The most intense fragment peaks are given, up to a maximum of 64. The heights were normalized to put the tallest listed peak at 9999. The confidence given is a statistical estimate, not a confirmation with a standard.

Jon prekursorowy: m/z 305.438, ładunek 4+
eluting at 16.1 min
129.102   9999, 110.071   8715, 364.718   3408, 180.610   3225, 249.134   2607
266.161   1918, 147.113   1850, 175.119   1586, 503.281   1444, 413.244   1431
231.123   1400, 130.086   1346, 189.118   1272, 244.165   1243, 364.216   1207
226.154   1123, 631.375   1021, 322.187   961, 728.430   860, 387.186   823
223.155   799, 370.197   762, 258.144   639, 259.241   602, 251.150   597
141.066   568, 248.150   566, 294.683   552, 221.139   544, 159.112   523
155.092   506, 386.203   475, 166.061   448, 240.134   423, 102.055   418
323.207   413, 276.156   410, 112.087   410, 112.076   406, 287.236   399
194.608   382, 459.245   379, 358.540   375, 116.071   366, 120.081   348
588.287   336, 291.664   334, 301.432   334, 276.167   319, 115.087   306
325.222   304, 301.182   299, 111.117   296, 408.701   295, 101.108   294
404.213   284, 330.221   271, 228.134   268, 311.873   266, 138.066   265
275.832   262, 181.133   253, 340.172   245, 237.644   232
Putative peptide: KHKPPKVQEK
Probability: 99%
Elemental formula: C55H95N17O14; Calculated mass: 1217.7244 Da; Organism: Homo sapiens
Ions assigned:
129.102   9999 = y1-H2O, 110.071   8715 = H immonium, 364.718   3408 = y6++, 180.610   3225 = ?, 249.134   2607 = b2-NH3
266.161   1918 = b2, 147.113   1850 = y1, 175.119   1586 = ?, 503.281   1444 = y4, 413.244   1431 = y7++
231.123   1400 = ?, 130.086   1346 = y1-NH3, 189.118   1272 = b3-NH3++, 244.165   1243 = ?, 364.216   1207 = y9+++
226.154   1123 = internal-KP, 631.375   1021 = y5, 322.187   961 = ?, 728.430   860 = y6, 387.186   823 = y3-NH3
223.155   799 = ?, 370.197   762 = ?, 258.144   639 = y2-H2O, 259.241   602 = ?, 251.150   597 = ?
141.066   568 = ?, 248.150   566 = b2-H2O, 294.683   552 = b5++, 221.139   544 = ?, 159.112   523 = ?
155.092   506 = ?, 386.203   475 = y3-H2O, 166.061   448 = ?, 240.134   423 = ?, 102.055   418 = E immonium
323.207   413 = internal-KPP, 276.156   410 = y2, 112.087   410 = ?, 112.076   406 = ?, 287.236   399 = ?
194.608   382 = ?, 459.245   379 = ?, 358.540   375 = ?, 116.071   366 = ?, 120.081   348 = ?
588.287   336 = ?, 291.664   334 = ?, 301.432   334 = p-NH3++++ isotope, 276.167   319 = ?, 115.087   306 = ?
325.222   304 = internal-PKV, 301.182   299 = p-NH3++++, 111.117   296 = ?, 408.701   295 = ?, 101.108   294 = a1
404.213   284 = y3, 330.221   271 = ?, 228.134   268 = internal-VQ, 311.873   266 = ?, 138.066   265 = ?
275.832   262 = y7+++, 181.133   253 = ?, 340.172   245 = ?, 237.644   232 = b4-NH3++

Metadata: Sample from Homo sapiens. Proteins were subjected to digestion with trypsin. Fragmentation | HCD.